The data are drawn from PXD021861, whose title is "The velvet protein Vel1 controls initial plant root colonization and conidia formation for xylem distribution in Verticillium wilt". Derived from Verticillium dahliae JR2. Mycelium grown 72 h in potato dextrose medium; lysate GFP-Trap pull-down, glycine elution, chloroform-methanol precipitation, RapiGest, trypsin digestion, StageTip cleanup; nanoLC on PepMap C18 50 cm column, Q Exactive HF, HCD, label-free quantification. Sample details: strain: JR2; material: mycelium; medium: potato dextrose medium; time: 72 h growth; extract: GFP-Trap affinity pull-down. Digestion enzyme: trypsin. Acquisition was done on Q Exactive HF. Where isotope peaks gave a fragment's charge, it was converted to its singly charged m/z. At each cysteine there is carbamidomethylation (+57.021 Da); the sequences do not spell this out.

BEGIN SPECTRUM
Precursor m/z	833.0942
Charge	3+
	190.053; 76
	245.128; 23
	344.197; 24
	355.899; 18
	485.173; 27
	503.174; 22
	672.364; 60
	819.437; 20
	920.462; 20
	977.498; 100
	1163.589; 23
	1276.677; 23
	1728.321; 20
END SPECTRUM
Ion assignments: 672.364 -> y6 | 819.437 -> y7 +F | 920.462 -> y8 +T | 977.498 -> y9 +G | 1163.589 -> y11 +SV | 1276.677 -> y12 +I | 190.053 -> b1 +(+42.01)-M(+15.99) | 503.174 -> b4-H2O | 245.128 -> PF internal | 344.197 -> PFV internal
Interpretation: (+42.01)-M(+15.99)ETTLPFPFVISVGTFPEGLTR, probability 90%
Modifications: acetylation on the N-terminus and oxidation on M1
Error: -0.1 ppm
Explained intensity: 86%
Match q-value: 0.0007
Organism: Verticillium dahliae